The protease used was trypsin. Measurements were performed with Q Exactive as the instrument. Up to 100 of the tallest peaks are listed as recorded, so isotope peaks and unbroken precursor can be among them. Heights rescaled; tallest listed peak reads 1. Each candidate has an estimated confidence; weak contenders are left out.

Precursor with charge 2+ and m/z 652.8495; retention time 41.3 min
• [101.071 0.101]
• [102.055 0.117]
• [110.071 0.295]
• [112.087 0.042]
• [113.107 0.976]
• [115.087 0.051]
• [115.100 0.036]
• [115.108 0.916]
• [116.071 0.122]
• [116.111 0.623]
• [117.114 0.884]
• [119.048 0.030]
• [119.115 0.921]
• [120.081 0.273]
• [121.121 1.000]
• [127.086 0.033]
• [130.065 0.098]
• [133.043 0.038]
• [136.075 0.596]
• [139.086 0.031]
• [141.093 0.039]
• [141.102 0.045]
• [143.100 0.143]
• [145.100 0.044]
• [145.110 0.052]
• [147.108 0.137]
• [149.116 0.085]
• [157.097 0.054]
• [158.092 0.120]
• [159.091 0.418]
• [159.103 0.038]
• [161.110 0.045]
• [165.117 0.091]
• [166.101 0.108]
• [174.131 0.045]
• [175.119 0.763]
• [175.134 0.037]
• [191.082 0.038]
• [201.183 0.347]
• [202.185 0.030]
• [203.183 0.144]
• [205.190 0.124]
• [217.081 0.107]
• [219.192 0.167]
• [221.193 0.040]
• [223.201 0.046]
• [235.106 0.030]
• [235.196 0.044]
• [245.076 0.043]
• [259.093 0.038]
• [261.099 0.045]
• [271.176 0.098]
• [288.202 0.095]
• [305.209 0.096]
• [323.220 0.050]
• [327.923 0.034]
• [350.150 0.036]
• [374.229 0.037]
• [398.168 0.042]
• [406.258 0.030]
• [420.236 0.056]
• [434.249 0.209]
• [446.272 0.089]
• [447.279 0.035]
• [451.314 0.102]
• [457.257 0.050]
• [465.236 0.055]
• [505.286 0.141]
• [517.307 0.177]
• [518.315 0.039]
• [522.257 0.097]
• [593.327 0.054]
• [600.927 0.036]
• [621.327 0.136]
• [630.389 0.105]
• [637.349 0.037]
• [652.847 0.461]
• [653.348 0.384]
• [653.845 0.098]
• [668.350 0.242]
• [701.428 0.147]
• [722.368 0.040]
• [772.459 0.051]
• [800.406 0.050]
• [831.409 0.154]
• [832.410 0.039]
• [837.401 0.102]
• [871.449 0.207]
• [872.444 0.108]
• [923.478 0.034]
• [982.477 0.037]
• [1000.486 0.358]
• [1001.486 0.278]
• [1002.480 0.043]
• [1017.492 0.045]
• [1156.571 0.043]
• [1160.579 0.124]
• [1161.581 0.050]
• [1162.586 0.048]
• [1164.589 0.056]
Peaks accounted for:
y1 175.119
y2 288.202
y4 637.349
y5 800.406
y6 871.449
b1 434.249
b2 505.286
b3 668.350
b4 831.409
b5 1017.492
y1-17 158.092
y2-17 271.176
y3-17 457.257
a1 406.258
precursor^2+ 652.847
internal AYY 398.168
immonium E 102.055
immonium R-17 112.087
immonium Y 136.075
immonium W 159.091
cleaved tag 305.209
reporter 113.107
reporter 115.108
reporter 116.111
reporter 117.114
reporter 119.115
reporter 121.121
precursor^2+ iso1 653.348
precursor^2+ iso2 653.845
b4 iso1 832.410
Potential peptides:
1) (itraq8)-EAYYWLR [very high, 99%]
Molecular formula: C56[13C]7H89N14[15N]O15; Monoisotopic mass: 1303.6868 Da; Error: -1.8 ppm; Share of listed intensity explained: 62%; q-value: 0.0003; Protein match: Dolichyl-diphosphooligosaccharide--protein glycosyltransferase subunit STT3B (SIMP, Q6T3V0); Location: 567-573; Neutral mass: 1303.684 Da; Residues the ladder does not order: none